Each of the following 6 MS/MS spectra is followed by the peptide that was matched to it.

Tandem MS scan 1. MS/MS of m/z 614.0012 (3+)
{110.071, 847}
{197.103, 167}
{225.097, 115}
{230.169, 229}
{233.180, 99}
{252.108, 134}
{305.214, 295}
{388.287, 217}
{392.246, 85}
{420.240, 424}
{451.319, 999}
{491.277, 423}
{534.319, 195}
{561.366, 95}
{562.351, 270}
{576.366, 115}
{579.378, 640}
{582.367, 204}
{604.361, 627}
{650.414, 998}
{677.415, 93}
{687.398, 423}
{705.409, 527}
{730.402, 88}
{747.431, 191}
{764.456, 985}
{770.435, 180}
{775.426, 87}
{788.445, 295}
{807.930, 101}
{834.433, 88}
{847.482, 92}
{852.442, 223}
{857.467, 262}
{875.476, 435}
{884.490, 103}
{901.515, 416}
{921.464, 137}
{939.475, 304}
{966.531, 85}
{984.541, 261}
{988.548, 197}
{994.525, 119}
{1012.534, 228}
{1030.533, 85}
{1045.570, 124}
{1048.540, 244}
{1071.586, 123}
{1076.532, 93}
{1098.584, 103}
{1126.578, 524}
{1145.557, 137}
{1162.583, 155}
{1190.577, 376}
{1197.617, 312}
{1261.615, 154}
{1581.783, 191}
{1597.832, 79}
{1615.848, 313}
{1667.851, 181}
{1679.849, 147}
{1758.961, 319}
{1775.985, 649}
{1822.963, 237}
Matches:
1. (tmtpro)-DALTM(ox)SHNAQK(tmtpro) | 99%
Species: Mus musculus
Peak labels:
{110.071, 847} [imm(H)]
{197.103, 167} [SH-CO internal]
{225.097, 115} [SH internal]
{230.169, 229} [?]
{233.180, 99} [?]
{252.108, 134} [HN internal]
{305.214, 295} [cleaved tag]
{388.287, 217} [?]
{392.246, 85} [a1]
{420.240, 424} [b1]
{451.319, 999} [y1]
{491.277, 423} [b2]
{534.319, 195} [?]
{561.366, 95} [y2-H2O]
{562.351, 270} [y2-NH3]
{576.366, 115} [a3]
{579.378, 640} [y2]
{582.367, 204} [?]
{604.361, 627} [b3]
{650.414, 998} [y3]
{677.415, 93} [a4]
{687.398, 423} [b4-H2O]
{705.409, 527} [b4]
{730.402, 88} [?]
{747.431, 191} [y4-NH3]
{764.456, 985} [y4]
{770.435, 180} [?]
{775.426, 87} [?]
{788.445, 295} [b5-CH4SO]
{807.930, 101} [?]
{834.433, 88} [b5-H2O]
{847.482, 92} [?]
{852.442, 223} [b5]
{857.467, 262} [?]
{875.476, 435} [b6-CH4SO]
{884.490, 103} [y5-NH3]
{901.515, 416} [y5]
{921.464, 137} [b6-H2O]
{939.475, 304} [b6]
{966.531, 85} [?]
{984.541, 261} [?]
{988.548, 197} [y6]
{994.525, 119} [?]
{1012.534, 228} [b7-CH4SO]
{1030.533, 85} [?]
{1045.570, 124} [?]
{1048.540, 244} [a7]
{1071.586, 123} [y7-CH4SO]
{1076.532, 93} [b7]
{1098.584, 103} [?]
{1126.578, 524} [b8-CH4SO]
{1145.557, 137} [?]
{1162.583, 155} [a8]
{1190.577, 376} [b8]
{1197.617, 312} [b9-CH4SO]
{1261.615, 154} [b9]
{1581.783, 191} [?]
{1597.832, 79} [?]
{1615.848, 313} [?]
{1667.851, 181} [?]
{1679.849, 147} [?]
{1758.961, 319} [?]
{1775.985, 649} [?]
{1822.963, 237} [?]

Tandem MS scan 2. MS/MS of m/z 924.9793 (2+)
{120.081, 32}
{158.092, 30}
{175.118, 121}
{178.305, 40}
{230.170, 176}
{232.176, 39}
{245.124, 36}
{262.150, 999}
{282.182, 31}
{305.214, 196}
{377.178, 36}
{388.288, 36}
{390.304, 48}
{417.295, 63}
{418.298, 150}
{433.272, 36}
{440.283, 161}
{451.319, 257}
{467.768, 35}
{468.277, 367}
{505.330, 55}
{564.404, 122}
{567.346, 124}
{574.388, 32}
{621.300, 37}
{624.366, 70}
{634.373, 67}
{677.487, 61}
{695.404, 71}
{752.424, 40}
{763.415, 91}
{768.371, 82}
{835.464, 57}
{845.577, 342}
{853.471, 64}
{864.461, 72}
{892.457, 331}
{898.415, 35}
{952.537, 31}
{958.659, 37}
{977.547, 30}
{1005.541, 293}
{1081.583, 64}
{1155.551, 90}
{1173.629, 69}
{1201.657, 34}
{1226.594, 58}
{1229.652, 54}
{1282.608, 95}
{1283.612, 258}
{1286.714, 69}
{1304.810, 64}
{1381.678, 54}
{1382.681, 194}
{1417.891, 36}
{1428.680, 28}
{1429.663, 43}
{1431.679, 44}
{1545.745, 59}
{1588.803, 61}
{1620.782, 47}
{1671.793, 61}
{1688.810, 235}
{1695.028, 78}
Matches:
1. (tmtpro)-YVGAGTVEFIMDSR | 99%
Species: Mus musculus
Peak labels:
{120.081, 32} [imm(F)]
{158.092, 30} [y1-NH3]
{175.118, 121} [y1]
{178.305, 40} [?]
{230.170, 176} [?]
{232.176, 39} [?]
{245.124, 36} [y2-NH3]
{262.150, 999} [y2]
{282.182, 31} [?]
{305.214, 196} [cleaved tag]
{377.178, 36} [y3]
{388.288, 36} [?]
{390.304, 48} [?]
{417.295, 63} [?]
{418.298, 150} [?]
{433.272, 36} [?]
{440.283, 161} [a1]
{451.319, 257} [?]
{467.768, 35} [?]
{468.277, 367} [b1]
{505.330, 55} [?]
{564.404, 122} [?]
{567.346, 124} [b2]
{574.388, 32} [?]
{621.300, 37} [y5]
{624.366, 70} [b3]
{634.373, 67} [?]
{677.487, 61} [?]
{695.404, 71} [b4]
{752.424, 40} [b5]
{763.415, 91} [?]
{768.371, 82} [y6]
{835.464, 57} [b6-H2O]
{845.577, 342} [?]
{853.471, 64} [b6]
{864.461, 72} [?]
{892.457, 331} [?]
{898.415, 35} [?]
{952.537, 31} [b7]
{958.659, 37} [?]
{977.547, 30} [?]
{1005.541, 293} [?]
{1081.583, 64} [b8]
{1155.551, 90} [?]
{1173.629, 69} [?]
{1201.657, 34} [?]
{1226.594, 58} [?]
{1229.652, 54} [?]
{1282.608, 95} [y12]
{1283.612, 258} [?]
{1286.714, 69} [?]
{1304.810, 64} [?]
{1381.678, 54} [y13]
{1382.681, 194} [?]
{1417.891, 36} [?]
{1428.680, 28} [?]
{1429.663, 43} [?]
{1431.679, 44} [?]
{1545.745, 59} [?]
{1588.803, 61} [?]
{1620.782, 47} [?]
{1671.793, 61} [?]
{1688.810, 235} [?]
{1695.028, 78} [?]

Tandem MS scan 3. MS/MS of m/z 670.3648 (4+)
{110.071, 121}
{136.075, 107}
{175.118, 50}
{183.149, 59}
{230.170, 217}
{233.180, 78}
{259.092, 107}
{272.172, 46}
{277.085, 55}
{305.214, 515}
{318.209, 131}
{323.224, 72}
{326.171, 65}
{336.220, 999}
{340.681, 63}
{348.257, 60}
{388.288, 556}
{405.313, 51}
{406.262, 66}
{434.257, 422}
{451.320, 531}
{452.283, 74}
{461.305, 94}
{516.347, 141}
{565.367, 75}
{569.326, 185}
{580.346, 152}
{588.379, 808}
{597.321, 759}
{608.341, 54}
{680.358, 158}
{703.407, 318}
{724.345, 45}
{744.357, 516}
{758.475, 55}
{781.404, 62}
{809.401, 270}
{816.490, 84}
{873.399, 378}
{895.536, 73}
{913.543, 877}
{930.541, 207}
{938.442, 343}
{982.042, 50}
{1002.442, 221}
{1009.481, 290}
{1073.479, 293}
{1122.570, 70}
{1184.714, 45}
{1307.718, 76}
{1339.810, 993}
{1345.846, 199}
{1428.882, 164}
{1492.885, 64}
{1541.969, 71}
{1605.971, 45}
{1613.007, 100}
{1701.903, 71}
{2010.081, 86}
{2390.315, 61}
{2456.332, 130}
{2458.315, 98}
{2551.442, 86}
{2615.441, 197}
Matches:
1. (tmtpro)-EYM(ox)EEAIM(ox)K(tmtpro)PLDHK(tmtpro) | 99%
Species: Mus musculus
Peak labels:
{110.071, 121} [imm(H)]
{136.075, 107} [imm(Y)]
{175.118, 50} [?]
{183.149, 59} [?]
{230.170, 217} [?]
{233.180, 78} [?]
{259.092, 107} [EE internal]
{272.172, 46} [?]
{277.085, 55} [M(ox)E internal]
{305.214, 515} [cleaved tag]
{318.209, 131} [?]
{323.224, 72} [?]
{326.171, 65} [PLD internal]
{336.220, 999} [?]
{340.681, 63} [?]
{348.257, 60} [?]
{388.288, 556} [?]
{405.313, 51} [?]
{406.262, 66} [a1]
{434.257, 422} [b1]
{451.320, 531} [y1]
{452.283, 74} [?]
{461.305, 94} [?]
{516.347, 141} [?]
{565.367, 75} [?]
{569.326, 185} [a2]
{580.346, 152} [M(ox)K(tmtpro) internal]
{588.379, 808} [y2]
{597.321, 759} [b2]
{608.341, 54} [?]
{680.358, 158} [b3-CH4SO]
{703.407, 318} [y3]
{724.345, 45} [?]
{744.357, 516} [b3]
{758.475, 55} [K(tmtpro)PLD internal]
{781.404, 62} [?]
{809.401, 270} [b4-CH4SO]
{816.490, 84} [y4]
{873.399, 378} [b4]
{895.536, 73} [y5-H2O]
{913.543, 877} [y5]
{930.541, 207} [?]
{938.442, 343} [b5-CH4SO]
{982.042, 50} [?]
{1002.442, 221} [b5]
{1009.481, 290} [b6-CH4SO]
{1073.479, 293} [b6]
{1122.570, 70} [b7-CH4SO]
{1184.714, 45} [?]
{1307.718, 76} [?]
{1339.810, 993} [?]
{1345.846, 199} [y6]
{1428.882, 164} [y7-CH4SO]
{1492.885, 64} [y7]
{1541.969, 71} [y8-CH4SO]
{1605.971, 45} [y8]
{1613.007, 100} [y9-CH4SO]
{1701.903, 71} [b9-CH4SO]
{2010.081, 86} [?]
{2390.315, 61} [?]
{2456.332, 130} [?]
{2458.315, 98} [?]
{2551.442, 86} [?]
{2615.441, 197} [?]

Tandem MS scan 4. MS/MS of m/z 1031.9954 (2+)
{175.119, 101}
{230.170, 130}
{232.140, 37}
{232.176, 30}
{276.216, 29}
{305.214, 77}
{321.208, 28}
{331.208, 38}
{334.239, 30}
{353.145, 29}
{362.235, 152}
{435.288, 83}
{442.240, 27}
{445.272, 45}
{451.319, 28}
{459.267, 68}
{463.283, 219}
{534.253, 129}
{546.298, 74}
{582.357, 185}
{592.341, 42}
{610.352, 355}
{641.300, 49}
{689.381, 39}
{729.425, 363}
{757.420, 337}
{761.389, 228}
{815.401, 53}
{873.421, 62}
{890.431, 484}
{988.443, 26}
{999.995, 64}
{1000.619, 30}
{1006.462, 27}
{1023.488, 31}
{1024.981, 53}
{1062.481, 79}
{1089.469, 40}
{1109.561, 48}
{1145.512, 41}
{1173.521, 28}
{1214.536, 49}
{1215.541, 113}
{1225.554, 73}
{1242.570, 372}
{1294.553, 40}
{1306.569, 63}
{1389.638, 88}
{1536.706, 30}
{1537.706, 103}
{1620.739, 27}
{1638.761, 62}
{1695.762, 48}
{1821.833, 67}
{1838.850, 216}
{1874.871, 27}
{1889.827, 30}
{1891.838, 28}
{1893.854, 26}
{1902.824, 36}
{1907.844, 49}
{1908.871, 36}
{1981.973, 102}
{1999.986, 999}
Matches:
1. (tmtpro)-GTFFPM(ox)GDEGASSQVGR | 99%
Species: Mus musculus
Peak labels:
{175.119, 101} [y1]
{230.170, 130} [?]
{232.140, 37} [y2]
{232.176, 30} [?]
{276.216, 29} [?]
{305.214, 77} [cleaved tag]
{321.208, 28} [?]
{331.208, 38} [y3]
{334.239, 30} [a1]
{353.145, 29} [?]
{362.235, 152} [b1]
{435.288, 83} [a2]
{442.240, 27} [y4-NH3]
{445.272, 45} [b2-H2O]
{451.319, 28} [?]
{459.267, 68} [y4]
{463.283, 219} [b2]
{534.253, 129} [?]
{546.298, 74} [y5]
{582.357, 185} [a3]
{592.341, 42} [b3-H2O]
{610.352, 355} [b3]
{641.300, 49} [?]
{689.381, 39} [?]
{729.425, 363} [a4]
{757.420, 337} [b4]
{761.389, 228} [y8]
{815.401, 53} [?]
{873.421, 62} [?]
{890.431, 484} [y9]
{988.443, 26} [?]
{999.995, 64} [p-CH4SO++]
{1000.619, 30} [?]
{1006.462, 27} [?]
{1023.488, 31} [p-NH3++]
{1024.981, 53} [?]
{1062.481, 79} [y11]
{1089.469, 40} [?]
{1109.561, 48} [b8-CH4SO]
{1145.512, 41} [y12-CH4SO]
{1173.521, 28} [?]
{1214.536, 49} [?]
{1215.541, 113} [?]
{1225.554, 73} [?]
{1242.570, 372} [y13-CH4SO]
{1294.553, 40} [?]
{1306.569, 63} [y13]
{1389.638, 88} [y14-CH4SO]
{1536.706, 30} [y15-CH4SO]
{1537.706, 103} [?]
{1620.739, 27} [?]
{1638.761, 62} [?]
{1695.762, 48} [?]
{1821.833, 67} [?]
{1838.850, 216} [?]
{1874.871, 27} [?]
{1889.827, 30} [?]
{1891.838, 28} [?]
{1893.854, 26} [?]
{1902.824, 36} [?]
{1907.844, 49} [?]
{1908.871, 36} [?]
{1981.973, 102} [?]
{1999.986, 999} [?]

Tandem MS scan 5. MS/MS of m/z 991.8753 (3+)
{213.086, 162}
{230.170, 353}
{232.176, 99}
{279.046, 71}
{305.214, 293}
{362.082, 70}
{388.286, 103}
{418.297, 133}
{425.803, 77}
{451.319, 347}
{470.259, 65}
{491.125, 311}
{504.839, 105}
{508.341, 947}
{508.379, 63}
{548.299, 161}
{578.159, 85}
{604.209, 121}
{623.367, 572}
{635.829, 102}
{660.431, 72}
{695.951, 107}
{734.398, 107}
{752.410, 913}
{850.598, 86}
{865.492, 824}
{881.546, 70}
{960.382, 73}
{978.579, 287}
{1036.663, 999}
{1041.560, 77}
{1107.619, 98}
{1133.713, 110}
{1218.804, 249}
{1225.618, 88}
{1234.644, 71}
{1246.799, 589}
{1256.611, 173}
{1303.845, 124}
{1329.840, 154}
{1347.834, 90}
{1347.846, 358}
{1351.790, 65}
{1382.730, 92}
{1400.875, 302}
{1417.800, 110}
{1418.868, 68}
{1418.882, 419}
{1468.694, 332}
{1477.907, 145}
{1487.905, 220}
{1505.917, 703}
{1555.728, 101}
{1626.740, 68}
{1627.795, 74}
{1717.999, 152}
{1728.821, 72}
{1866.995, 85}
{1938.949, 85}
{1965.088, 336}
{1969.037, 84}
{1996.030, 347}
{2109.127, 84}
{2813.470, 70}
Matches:
1. [+304.2071]-LK[+304.2071]GEPLTASPDC[+45.9877]EIIEDGK[+304.2071] | 90%
Species: Mus musculus
Peak labels:
{213.086, 162} [PD internal]
{230.170, 353} [?]
{232.176, 99} [?]
{279.046, 71} [C[+45.9877]E internal]
{305.214, 293} [cleaved tag]
{362.082, 70} [PDC[+45.9877] internal]
{388.286, 103} [?]
{418.297, 133} [b1]
{425.803, 77} [b2++]
{451.319, 347} [y1]
{470.259, 65} [PLTAS internal]
{491.125, 311} [PDC[+45.9877]E internal]
{504.839, 105} [?]
{508.341, 947} [y2]
{508.379, 63} [?]
{548.299, 161} [?]
{578.159, 85} [?]
{604.209, 121} [PDC[+45.9877]EI internal]
{623.367, 572} [y3]
{635.829, 102} [?]
{660.431, 72} [?]
{695.951, 107} [?]
{734.398, 107} [y4-H2O]
{752.410, 913} [y4]
{850.598, 86} [b2]
{865.492, 824} [y5]
{881.546, 70} [?]
{960.382, 73} [?]
{978.579, 287} [y6]
{1036.663, 999} [b4]
{1041.560, 77} [?]
{1107.619, 98} [y7]
{1133.713, 110} [b5]
{1218.804, 249} [a6]
{1225.618, 88} [?]
{1234.644, 71} [?]
{1246.799, 589} [b6]
{1256.611, 173} [y8]
{1303.845, 124} [?]
{1329.840, 154} [b7-H2O]
{1347.834, 90} [?]
{1347.846, 358} [b7]
{1351.790, 65} [?]
{1382.730, 92} [?]
{1400.875, 302} [b8-H2O]
{1417.800, 110} [?]
{1418.868, 68} [?]
{1418.882, 419} [b8]
{1468.694, 332} [y10]
{1477.907, 145} [?]
{1487.905, 220} [b9-H2O]
{1505.917, 703} [b9]
{1555.728, 101} [y11]
{1626.740, 68} [?]
{1627.795, 74} [?]
{1717.999, 152} [b11]
{1728.821, 72} [?]
{1866.995, 85} [b12]
{1938.949, 85} [?]
{1965.088, 336} [?]
{1969.037, 84} [?]
{1996.030, 347} [b13]
{2109.127, 84} [b14]
{2813.470, 70} [?]

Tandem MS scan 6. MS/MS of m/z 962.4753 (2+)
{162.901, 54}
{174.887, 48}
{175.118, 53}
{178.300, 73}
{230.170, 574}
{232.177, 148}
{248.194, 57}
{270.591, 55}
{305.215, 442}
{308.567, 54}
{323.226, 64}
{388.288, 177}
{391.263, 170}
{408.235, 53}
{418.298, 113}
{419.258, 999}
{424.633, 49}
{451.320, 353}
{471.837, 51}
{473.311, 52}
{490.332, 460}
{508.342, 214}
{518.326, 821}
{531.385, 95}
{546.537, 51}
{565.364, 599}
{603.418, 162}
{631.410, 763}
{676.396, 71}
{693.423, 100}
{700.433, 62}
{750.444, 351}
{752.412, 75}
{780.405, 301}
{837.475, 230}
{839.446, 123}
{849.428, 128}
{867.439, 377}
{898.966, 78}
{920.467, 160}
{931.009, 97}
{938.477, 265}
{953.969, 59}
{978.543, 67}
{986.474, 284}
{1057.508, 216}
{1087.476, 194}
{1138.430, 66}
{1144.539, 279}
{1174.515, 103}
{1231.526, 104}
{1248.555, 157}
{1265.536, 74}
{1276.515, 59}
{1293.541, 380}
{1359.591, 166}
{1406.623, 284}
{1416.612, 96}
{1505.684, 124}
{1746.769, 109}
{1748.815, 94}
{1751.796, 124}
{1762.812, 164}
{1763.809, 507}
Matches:
1. [+304.2071]-NVLC[+45.9877]SAC[+45.9877]SGQGGK[+304.2071] | 90%
Species: Mus musculus
Peak labels:
{162.901, 54} [?]
{174.887, 48} [?]
{175.118, 53} [?]
{178.300, 73} [?]
{230.170, 574} [?]
{232.177, 148} [?]
{248.194, 57} [?]
{270.591, 55} [?]
{305.215, 442} [cleaved tag]
{308.567, 54} [?]
{323.226, 64} [?]
{388.288, 177} [?]
{391.263, 170} [a1]
{408.235, 53} [?]
{418.298, 113} [?]
{419.258, 999} [b1]
{424.633, 49} [?]
{451.320, 353} [y1]
{471.837, 51} [?]
{473.311, 52} [?]
{490.332, 460} [a2]
{508.342, 214} [y2]
{518.326, 821} [b2]
{531.385, 95} [?]
{546.537, 51} [?]
{565.364, 599} [y3]
{603.418, 162} [a3]
{631.410, 763} [b3]
{676.396, 71} [y4-NH3]
{693.423, 100} [y4]
{700.433, 62} [?]
{750.444, 351} [y5]
{752.412, 75} [a4]
{780.405, 301} [b4]
{837.475, 230} [y6]
{839.446, 123} [a5]
{849.428, 128} [b5-H2O]
{867.439, 377} [b5]
{898.966, 78} [?]
{920.467, 160} [b6-H2O]
{931.009, 97} [?]
{938.477, 265} [b6]
{953.969, 59} [p-NH3++]
{978.543, 67} [?]
{986.474, 284} [y7]
{1057.508, 216} [y8]
{1087.476, 194} [b7]
{1138.430, 66} [?]
{1144.539, 279} [y9]
{1174.515, 103} [b8]
{1231.526, 104} [b9]
{1248.555, 157} [?]
{1265.536, 74} [?]
{1276.515, 59} [y10-NH3]
{1293.541, 380} [y10]
{1359.591, 166} [b10]
{1406.623, 284} [y11]
{1416.612, 96} [b11]
{1505.684, 124} [y12]
{1746.769, 109} [?]
{1748.815, 94} [?]
{1751.796, 124} [?]
{1762.812, 164} [?]
{1763.809, 507} [?]

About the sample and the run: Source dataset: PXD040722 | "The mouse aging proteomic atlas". The sample comes from Mus musculus. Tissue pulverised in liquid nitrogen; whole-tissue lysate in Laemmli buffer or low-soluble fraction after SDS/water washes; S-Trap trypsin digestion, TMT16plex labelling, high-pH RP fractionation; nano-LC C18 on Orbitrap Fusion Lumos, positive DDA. Protease: trypsin. Acquired on Orbitrap Fusion Lumos.